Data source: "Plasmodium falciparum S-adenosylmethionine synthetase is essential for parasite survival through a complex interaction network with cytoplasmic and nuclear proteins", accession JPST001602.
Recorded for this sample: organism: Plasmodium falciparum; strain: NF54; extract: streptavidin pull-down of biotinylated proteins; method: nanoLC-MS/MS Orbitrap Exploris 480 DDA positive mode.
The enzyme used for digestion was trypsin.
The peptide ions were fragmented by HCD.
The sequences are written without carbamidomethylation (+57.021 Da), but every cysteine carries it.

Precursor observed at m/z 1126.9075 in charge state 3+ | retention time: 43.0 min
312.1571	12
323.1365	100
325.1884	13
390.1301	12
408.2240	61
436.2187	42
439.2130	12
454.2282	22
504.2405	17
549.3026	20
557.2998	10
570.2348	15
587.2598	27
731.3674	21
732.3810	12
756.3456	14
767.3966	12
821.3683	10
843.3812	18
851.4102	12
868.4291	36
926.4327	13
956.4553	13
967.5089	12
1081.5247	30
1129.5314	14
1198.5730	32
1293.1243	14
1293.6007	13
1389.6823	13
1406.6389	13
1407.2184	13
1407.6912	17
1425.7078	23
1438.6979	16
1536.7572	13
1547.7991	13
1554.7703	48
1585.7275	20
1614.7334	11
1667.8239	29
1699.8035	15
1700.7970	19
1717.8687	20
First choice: EPNLINLDTINLDTLNFDEINVHNINNEK (prob. 0.90)
Modified residues: none
Calculated monoisotopic mass: 3377.6739 Da
Mass error: +7.9 ppm
Neutral mass: 3377.701 Da
Order not shown by the fragments: E1-L4, I5-L7, D8-L15, N16-F17, D18-I20, N21-V22, N24-I25, N26-K29
Peak labels:
mz,ion
323.1365,b3-H2O
436.2187,b4-H2O
868.4291,y7
1081.5247,y9
454.2282,b4
731.3674,y6
549.3026,b5-H2O
1700.7970,y14 isotope
504.2405,y4
1438.6979,y12
1699.8035,y14
1293.1243,y22²⁺
325.1884,internal PNL
851.4102,y7-NH3